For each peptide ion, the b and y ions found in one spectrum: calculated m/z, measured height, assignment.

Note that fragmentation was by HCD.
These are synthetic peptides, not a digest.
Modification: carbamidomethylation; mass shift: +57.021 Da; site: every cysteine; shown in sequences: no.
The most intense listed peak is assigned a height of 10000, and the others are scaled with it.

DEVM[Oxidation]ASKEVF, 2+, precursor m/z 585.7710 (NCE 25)
166.086/10000 y1
906.387/9399 b8
1005.456/6201 b9
245.077/6001 b2
453.697/5200 b8(2+)
463.736/5200 y8(2+)
827.397/4800 y7
680.361/2900 y6
344.145/2500 b3
265.155/1700 y2
491.181/1500 b4
609.324/1500 y5
926.465/1200 y8
503.232/900 b9(2+)
562.218/900 b5
649.250/900 b6
777.345/900 b7
414.202/700 y7(2+)
389.176/600 b7(2+)
522.292/500 y4
394.197/100 y3
528.258/100 y9(2+)

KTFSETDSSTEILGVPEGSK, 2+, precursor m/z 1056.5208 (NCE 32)
517.262/10000 y5
1595.780/2000 b15
673.352/1333 y7
786.436/1067 y8
1303.674/1067 y13
291.166/933 y3
809.368/933 b7
1326.606/933 b12
1213.522/667 b11
1519.749/667 y15
616.330/533 y6
899.520/533 y9
992.473/533 y19(2+)
1439.690/533 b13
1496.712/533 b14
147.113/400 y1
234.145/400 y2
1216.642/400 y12

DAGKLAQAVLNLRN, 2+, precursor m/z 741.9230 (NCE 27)
998.574/10000 y9
1111.658/6699 y10
485.272/6401 b5
799.478/5801 y7
927.537/5801 y8
684.410/4600 y13(2+)
675.896/3999 b13(2+)
372.188/3899 b4
629.373/3899 y5
648.891/3899 y12(2+)
556.309/3799 b6
728.441/3501 y6
516.289/2900 y4
620.380/2100 y11(2+)
854.473/1700 b9
755.405/1600 b8
289.162/1300 y2
402.246/1200 y3
967.557/900 b10
187.071/500 b2
244.093/400 b3
1081.600/400 b11
1194.684/300 b12
133.061/200 y1

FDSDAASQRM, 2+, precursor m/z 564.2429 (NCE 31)
865.383/10000 y8
592.287/8501 y5
263.103/8198 b2
663.324/6899 y6
521.250/6699 y4
980.410/3601 y9
778.351/3501 y7
434.218/1300 y3
350.135/1200 b3
465.162/1100 b4
306.159/900 y2
536.199/500 b5
607.236/300 b6
150.058/200 y1
433.195/200 y8(2+)
489.717/200 b9(2+)

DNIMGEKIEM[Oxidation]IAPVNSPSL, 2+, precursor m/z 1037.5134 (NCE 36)
316.187/10000 y3
230.077/3701 b2
713.383/2900 y7
343.161/2800 b3
219.134/2100 y2
901.445/2000 b8
403.219/1899 y4
1030.487/1100 b9
784.420/900 y8
660.266/700 b6
474.202/600 b4
1177.523/600 b10
517.262/400 y5
531.223/400 b5
788.361/400 b7
1361.644/400 b12
132.102/300 y1
1290.607/300 b11

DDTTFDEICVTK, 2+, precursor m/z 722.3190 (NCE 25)
1011.482/10000 y8
864.413/8799 y7
1112.529/4600 y9
507.260/3401 y4
248.160/2400 y2
231.061/2300 b2
749.386/2200 y6
332.109/2000 b3
620.344/1700 y5
347.229/1000 y3
607.292/1000 y10(2+)
147.113/900 y1
433.157/900 b4
1213.577/800 y10
506.244/700 y8(2+)
824.294/500 b7
937.379/500 b8
556.768/400 y9(2+)
580.225/400 b5
1196.478/200 b10
1097.409/100 b9

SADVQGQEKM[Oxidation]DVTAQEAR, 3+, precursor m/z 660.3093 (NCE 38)
274.103/10000 b3
675.342/8198 y6
159.076/4900 b2
574.294/3401 y5
246.156/3301 y2
889.437/2900 y8
774.410/2800 y7
175.119/2000 y1
503.257/1801 y4
375.199/1000 y3
373.172/900 b4
1036.473/800 y9
739.849/600 y13(2+)
1164.568/500 y10
582.788/400 y10(2+)
946.444/300 y17(2+)
252.132/200 y4(2+)
501.230/200 b5
647.309/200 y11(2+)
815.353/200 b8
910.926/200 y16(2+)
1205.510/200 b11
1293.610/200 y11
558.252/100 b6
803.878/100 y14(2+)
853.412/100 y15(2+)

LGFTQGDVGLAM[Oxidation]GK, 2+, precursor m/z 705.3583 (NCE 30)
863.429/10000 y9
592.312/5000 y6
991.488/3701 y10
422.207/3201 y4
1092.535/3201 y11
691.381/2700 y7
351.170/2400 y3
318.181/1899 b3
204.134/1700 y2
419.229/1600 b4
806.408/1600 y8
546.771/1400 y11(2+)
547.287/1100 b5
171.113/1000 b2
535.291/800 y5
496.247/700 y10(2+)
1296.625/600 y13
620.306/500 y12(2+)
719.336/500 b7
147.113/400 y1
818.404/400 b8
875.426/300 b9
604.309/200 b6
988.510/200 b10
1239.604/200 y12
648.816/100 y13(2+)
1206.582/100 b12

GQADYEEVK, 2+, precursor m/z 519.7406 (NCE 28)
853.394/10000 y7
186.087/4500 b2
782.357/3301 y6
667.330/2400 y5
246.181/1000 y2
504.266/1000 y4
147.113/900 y1
257.124/600 b3
375.224/600 y3

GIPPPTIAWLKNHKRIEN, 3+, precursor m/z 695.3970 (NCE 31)
860.486/10000 y14(2+)
909.013/7999 y15(2+)
957.539/5425 y16(2+)
171.113/1714 b2
910.485/1714 y7
133.061/1428 y1
704.894/1143 y11(2+)
761.436/1143 y12(2+)
811.960/1143 y13(2+)
455.746/857 y7(2+)
531.289/857 y4
796.442/857 y6
519.794/571 y8(2+)
659.383/571 y5
669.375/571 y10(2+)
1038.580/571 y8
268.166/286 b3
398.725/286 y6(2+)
1151.664/286 y9

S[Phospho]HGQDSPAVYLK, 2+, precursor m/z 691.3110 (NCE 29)
1077.557/10000 y10
1020.536/8701 y9
423.260/8398 y3
147.113/5601 y1
777.451/5000 y7
305.065/4500 b2
260.197/4199 y2
892.477/3799 y8
959.362/3701 b9
690.419/2600 y6
607.812/2400 y11(2+)
522.329/1500 y4
860.293/1400 b8
1122.425/1300 b10
362.086/1200 b3
605.172/1100 b5
1235.509/1100 b11
480.185/900 b9(2+)
490.145/800 b4
430.650/600 b8(2+)

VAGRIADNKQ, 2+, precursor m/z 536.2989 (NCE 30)
683.383/10000 b7
147.076/8799 y1
925.521/8101 b9
797.426/5898 b8
389.214/4199 y3
463.264/2800 b9(2+)
568.357/2100 b6
275.171/2000 y2
171.113/1801 b2
486.765/1801 y9(2+)
901.485/1200 y8
384.235/900 b4
451.246/800 y8(2+)
497.319/600 b5
504.241/500 y4
972.522/500 y9
575.278/400 y5
228.134/200 b3
688.362/200 y6

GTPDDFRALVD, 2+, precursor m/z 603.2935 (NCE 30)
524.259/10000 y9(2+)
1047.510/2300 y9
950.458/1801 y8
233.113/1300 y2
835.431/1300 y7
720.404/1000 y6
159.076/900 b2
973.474/600 b9
134.045/400 y1
573.336/300 y5
487.241/100 b9(2+)
860.390/100 b8

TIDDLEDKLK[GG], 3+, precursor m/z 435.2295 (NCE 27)
746.404/10000 y5
617.362/9102 y4
215.139/7900 b2
261.156/4500 y1
445.193/2900 b4
374.240/2800 y2
859.488/2700 y6
430.248/2000 y6(2+)
502.335/1899 y3
330.166/900 b3
558.277/800 b5
974.515/600 y7
1089.542/500 y8
487.761/300 y7(2+)
601.817/300 y9(2+)
309.184/100 y4(2+)
930.441/100 b8